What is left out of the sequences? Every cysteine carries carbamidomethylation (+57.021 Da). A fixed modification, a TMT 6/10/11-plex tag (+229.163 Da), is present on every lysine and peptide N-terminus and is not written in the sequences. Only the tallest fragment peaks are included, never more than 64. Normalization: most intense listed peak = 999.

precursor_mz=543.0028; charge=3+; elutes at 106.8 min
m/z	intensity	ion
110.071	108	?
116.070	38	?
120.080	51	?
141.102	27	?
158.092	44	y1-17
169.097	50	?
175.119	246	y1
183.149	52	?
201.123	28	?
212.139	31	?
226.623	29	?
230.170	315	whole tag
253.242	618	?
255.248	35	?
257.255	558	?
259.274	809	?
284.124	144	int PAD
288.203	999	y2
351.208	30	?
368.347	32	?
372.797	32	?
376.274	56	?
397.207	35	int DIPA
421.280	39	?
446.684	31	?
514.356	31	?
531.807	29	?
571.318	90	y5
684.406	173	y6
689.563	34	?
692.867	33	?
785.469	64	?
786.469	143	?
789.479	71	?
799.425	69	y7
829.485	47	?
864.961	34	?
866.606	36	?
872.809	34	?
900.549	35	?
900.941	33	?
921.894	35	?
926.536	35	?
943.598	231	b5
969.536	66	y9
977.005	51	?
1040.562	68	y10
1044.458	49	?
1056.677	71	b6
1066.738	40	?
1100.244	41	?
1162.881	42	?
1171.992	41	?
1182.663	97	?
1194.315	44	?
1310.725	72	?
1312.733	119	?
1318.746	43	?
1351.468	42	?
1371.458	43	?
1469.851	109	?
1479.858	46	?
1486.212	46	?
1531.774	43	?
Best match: KAGLDIPADIR
ID confidence: very strong, 99%
PTMs: only the fixed ones | Elemental formula: C67[13C]8H129N17[15N]2O20 | Monoisotopic mass: 1625.9870 Da | Backbone bonds with an ion: 7 of 10 | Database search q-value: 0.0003 | Precursor neutral mass: 1625.987 Da | Order not shown by the fragments: G3-L4, P7-D9

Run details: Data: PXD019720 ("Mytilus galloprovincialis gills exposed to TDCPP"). Sample origin: Mytilus galloprovincialis. Protein digestion was performed with trypsin. The measurements were made on LTQ Orbitrap Elite.